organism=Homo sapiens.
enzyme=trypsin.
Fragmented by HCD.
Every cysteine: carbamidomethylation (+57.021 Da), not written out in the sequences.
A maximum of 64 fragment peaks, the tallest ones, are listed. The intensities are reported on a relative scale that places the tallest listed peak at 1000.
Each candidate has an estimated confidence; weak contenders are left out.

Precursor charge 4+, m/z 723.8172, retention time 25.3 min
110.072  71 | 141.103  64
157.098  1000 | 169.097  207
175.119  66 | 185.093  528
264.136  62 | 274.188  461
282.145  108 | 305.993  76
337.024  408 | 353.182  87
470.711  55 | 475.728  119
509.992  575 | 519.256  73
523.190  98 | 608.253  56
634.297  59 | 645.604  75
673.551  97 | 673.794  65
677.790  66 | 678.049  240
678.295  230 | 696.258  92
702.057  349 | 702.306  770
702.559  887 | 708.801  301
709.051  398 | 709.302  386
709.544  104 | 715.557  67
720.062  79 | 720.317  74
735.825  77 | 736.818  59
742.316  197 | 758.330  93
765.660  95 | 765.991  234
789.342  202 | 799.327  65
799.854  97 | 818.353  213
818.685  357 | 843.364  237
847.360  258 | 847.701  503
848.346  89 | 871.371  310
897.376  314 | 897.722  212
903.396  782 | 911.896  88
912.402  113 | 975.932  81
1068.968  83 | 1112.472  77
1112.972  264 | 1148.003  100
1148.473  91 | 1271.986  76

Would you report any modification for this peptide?
No, nothing to report.

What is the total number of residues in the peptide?
Length: 29 residues.

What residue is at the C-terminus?
Arginine, written R.

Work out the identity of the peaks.
m/z 175.119: y1+
m/z 475.728: y8++
m/z 735.825: y14++
m/z 799.854: y15++
m/z 843.364: y16++
m/z 911.896: y17++
m/z 608.253: y17+++
m/z 975.932: y18++
m/z 1068.968: y20++
m/z 1112.472: y21++
m/z 1148.003: y22++
m/z 765.660: y22+++
m/z 789.342: y23+++
m/z 818.353: y24+++
m/z 847.360: y25+++
m/z 903.396: y27+++
m/z 702.057: y28++++
m/z 185.093: b2+
m/z 282.145: b3+
m/z 353.182: b4+
m/z 264.136: b3-H2O+
m/z 157.098: a2+
m/z 110.072: imm H
m/z 702.306: y28++++ isotope
m/z 702.559: y28++++ 2nd isotope
m/z 765.991: y22+++ isotope
m/z 818.685: y24+++ isotope
m/z 847.701: y25+++ isotope
m/z 912.402: y17++ isotope

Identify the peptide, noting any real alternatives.
SPPASSAASADQHSQSGSSSDNTERGMSR (99%)